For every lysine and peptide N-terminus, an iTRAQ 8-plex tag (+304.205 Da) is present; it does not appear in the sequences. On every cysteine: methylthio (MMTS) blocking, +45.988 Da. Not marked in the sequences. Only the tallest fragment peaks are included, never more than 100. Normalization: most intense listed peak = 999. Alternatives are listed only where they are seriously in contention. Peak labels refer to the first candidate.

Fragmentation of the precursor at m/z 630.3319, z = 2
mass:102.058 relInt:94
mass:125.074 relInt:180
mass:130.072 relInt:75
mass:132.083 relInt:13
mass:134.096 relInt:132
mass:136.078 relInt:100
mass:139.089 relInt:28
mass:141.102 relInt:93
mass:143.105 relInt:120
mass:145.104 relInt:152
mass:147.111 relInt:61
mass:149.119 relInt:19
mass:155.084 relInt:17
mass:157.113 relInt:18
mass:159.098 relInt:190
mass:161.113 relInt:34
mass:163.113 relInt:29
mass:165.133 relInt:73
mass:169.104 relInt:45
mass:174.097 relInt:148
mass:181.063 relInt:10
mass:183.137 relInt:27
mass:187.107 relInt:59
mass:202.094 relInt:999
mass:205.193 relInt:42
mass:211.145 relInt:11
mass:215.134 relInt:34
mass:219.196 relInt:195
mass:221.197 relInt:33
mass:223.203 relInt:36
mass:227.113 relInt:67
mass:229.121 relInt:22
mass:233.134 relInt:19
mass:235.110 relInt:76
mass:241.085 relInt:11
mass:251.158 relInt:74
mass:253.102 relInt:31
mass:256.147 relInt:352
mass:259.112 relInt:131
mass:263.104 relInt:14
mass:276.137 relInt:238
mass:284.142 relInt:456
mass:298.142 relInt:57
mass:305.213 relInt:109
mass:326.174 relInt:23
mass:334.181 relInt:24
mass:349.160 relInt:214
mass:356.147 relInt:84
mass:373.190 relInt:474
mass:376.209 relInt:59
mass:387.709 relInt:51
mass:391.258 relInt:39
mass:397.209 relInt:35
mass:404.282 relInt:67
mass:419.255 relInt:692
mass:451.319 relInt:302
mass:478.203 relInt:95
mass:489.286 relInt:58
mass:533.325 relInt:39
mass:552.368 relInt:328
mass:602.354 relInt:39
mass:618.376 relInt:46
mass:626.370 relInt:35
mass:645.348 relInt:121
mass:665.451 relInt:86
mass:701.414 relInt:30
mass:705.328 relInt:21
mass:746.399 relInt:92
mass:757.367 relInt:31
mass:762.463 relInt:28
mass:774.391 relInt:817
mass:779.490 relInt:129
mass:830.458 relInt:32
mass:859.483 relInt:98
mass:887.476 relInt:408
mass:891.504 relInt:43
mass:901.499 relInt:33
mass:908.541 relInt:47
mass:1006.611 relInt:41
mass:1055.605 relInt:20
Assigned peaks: 276.137 is y2, 373.190 is y3, 419.255 is b1, 645.348 is b3, 774.391 is b4, 887.476 is b5, 757.367 is b4-NH3, 391.258 is a1, 746.399 is a4, 859.483 is a5, 356.147 is PEE internal, 305.213 is whole tag
Candidate: NPEEIPWA (prob. 95%)
Formula: C51[13C]7H86N13[15N]O17 | Calculated monoisotopic mass: 1258.6501 Da | Matched intensity: 34% | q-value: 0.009 | Peptide ends: one end was not made by the enzyme

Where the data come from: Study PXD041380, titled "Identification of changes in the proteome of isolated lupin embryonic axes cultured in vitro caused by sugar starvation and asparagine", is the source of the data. The study's record names Lupinus albus and Lupinus mutabilis. The study asks how sugar starvation and asparagine feeding change the proteome of lupin embryonic axes, with a focus on lipid breakdown, peroxisomes and autophagy. Embryonic axes of white lupin and Andean lupin were isolated from imbibed seeds and cultured for 96 h in the dark on Heller medium with or without 60 mM sucrose, each with or without 35 mM asparagine. Proteins were compared by multiplexed iTRAQ labelling in three independent experiments. Sample details: material: embryonic axes; time: 96 h in vitro culture; medium: Heller medium. Digestion: trypsin. Instrument used: Q Exactive.